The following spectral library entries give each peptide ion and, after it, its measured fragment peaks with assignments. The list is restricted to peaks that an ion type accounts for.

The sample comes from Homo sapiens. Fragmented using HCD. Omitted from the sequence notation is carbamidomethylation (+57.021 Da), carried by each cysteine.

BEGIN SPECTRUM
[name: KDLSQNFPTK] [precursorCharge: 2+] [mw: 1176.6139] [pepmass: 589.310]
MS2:
Mz 120.081 Int 166 F immonium
Mz 129.102 Int 916 y1-18
Mz 130.086 Int 176 y1-17
Mz 147.113 Int 336 y1
Mz 171.113 Int 74 int PT-28
Mz 199.107 Int 110 int PT
Mz 201.123 Int 94 int LS
Mz 216.097 Int 65 int SQ
Mz 226.118 Int 269 b2-18
Mz 227.103 Int 258 b2-17
Mz 230.150 Int 59 y2-18
Mz 243.109 Int 43 int QN
Mz 244.128 Int 88 b2
Mz 248.160 Int 232 y2
Mz 262.119 Int 42 int NF
Mz 327.203 Int 67 y3-18
Mz 330.138 Int 79 int SQN
Mz 345.213 Int 999 y3
Mz 357.215 Int 64 b3
Mz 492.280 Int 229 y4
Mz 580.308 Int 48 parent-18^2+
Mz 580.804 Int 108 parent-17^2+
Mz 686.351 Int 103 b6
Mz 821.416 Int 494 y7
Mz 833.407 Int 178 b7
Mz 934.496 Int 438 y8
Mz 1049.524 Int 730 y9
END SPECTRUM
Confidence in the match: probable

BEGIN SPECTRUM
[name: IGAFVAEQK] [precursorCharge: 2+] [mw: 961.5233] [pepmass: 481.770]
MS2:
Mz 120.081 Int 262 F immonium
Mz 129.067 Int 20 int GA
Mz 129.102 Int 73 y1-18
Mz 143.118 Int 49 a2
Mz 147.113 Int 36 y1
Mz 171.112 Int 584 b2
Mz 191.117 Int 129 int AF-28
Mz 219.113 Int 64 int AF
Mz 242.149 Int 275 b3
Mz 257.159 Int 71 y2-18
Mz 258.144 Int 153 y2-17
Mz 275.170 Int 201 y2
Mz 276.133 Int 136 int GAF
Mz 318.179 Int 49 int AFV
Mz 329.143 Int 41 int AEQ
Mz 375.201 Int 52 int GAFV
Mz 386.201 Int 71 y3-18
Mz 404.211 Int 128 y3
Mz 475.249 Int 449 y4
Mz 574.318 Int 522 y5
Mz 721.385 Int 433 y6
Mz 792.419 Int 541 y7
Mz 849.442 Int 999 y8
END SPECTRUM
Confidence in the match: probable

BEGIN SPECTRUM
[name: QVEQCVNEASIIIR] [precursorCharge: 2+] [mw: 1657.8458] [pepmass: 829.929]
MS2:
Mz 175.119 Int 270 y1
Mz 211.107 Int 159 b2-17
Mz 240.098 Int 170 int EQ-18
Mz 258.109 Int 238 int EQ
Mz 288.203 Int 212 y2
Mz 289.098 Int 68 int QC
Mz 340.149 Int 199 b3-17
Mz 401.287 Int 459 y3
Mz 468.208 Int 283 b4-17
Mz 485.238 Int 76 b4
Mz 514.369 Int 83 y4
Mz 601.406 Int 193 y5
Mz 628.236 Int 394 b5-17
Mz 642.844 Int 179 y11-18^2+
Mz 672.440 Int 427 y6
Mz 727.311 Int 64 b6-17
Mz 801.484 Int 199 y7
Mz 898.506 Int 55 y8-17
Mz 915.526 Int 999 y8
Mz 970.391 Int 274 b8-17
Mz 1014.595 Int 464 y9
Mz 1174.624 Int 536 y10
END SPECTRUM
Confidence in the match: confident